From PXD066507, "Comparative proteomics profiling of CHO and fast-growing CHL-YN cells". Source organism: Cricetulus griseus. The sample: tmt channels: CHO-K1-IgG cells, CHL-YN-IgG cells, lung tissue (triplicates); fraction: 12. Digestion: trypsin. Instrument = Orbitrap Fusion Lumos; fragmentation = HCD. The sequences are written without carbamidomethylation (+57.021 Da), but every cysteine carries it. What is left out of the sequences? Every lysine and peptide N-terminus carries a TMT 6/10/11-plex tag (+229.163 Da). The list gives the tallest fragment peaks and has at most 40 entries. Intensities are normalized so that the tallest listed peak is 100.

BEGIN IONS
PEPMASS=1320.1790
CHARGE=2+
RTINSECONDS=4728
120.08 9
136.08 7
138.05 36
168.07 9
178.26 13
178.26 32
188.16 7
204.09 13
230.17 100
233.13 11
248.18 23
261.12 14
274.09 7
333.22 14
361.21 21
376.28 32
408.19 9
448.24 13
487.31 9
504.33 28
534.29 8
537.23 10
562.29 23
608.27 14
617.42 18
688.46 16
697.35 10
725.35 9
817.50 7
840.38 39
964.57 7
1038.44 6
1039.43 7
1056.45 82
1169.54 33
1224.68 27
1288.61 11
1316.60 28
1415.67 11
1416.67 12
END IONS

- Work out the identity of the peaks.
  376.28: y1 +K; 504.33: y2 +Q; 617.42: y3 +I; 688.46: y4 +A; 817.50: y5 +E; 964.57: y6 +F; 1224.68: y8 +PY; 361.21: b1 +M; 448.24: b2 +S; 562.29: b3 +N; 725.35: b4 +Y; 840.38: b5 +D; 1056.45: b7 +TD; 1169.54: b8 +L; 1316.60: b9 +F; 1415.67: b10 +V; 487.31: y2-NH3; 1038.44: b7-H2O; 1039.43: b7-NH3; 333.22: a1; 534.29: a3; 697.35: a4; 1288.61: a9; 233.13: int PY-CO; 261.12: int PY; 408.19: int PYF; 537.23: int PYFE; 608.27: int PYFEA; 120.08: imm F; 136.08: imm Y; 230.17: tag ion; 1416.67: b10 iso1

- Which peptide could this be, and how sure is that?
  MSNYDTDLFVPYFEAIQK [firm, 99%]

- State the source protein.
  Alanine--tRNA ligase (Aars1, G3IG23), residues 255 to 272.

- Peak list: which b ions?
  b1, b2, b3, b4, b5, b7, b8, b9 and b10.

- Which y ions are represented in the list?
  y1, y2, y3, y4, y5, y6 and y8.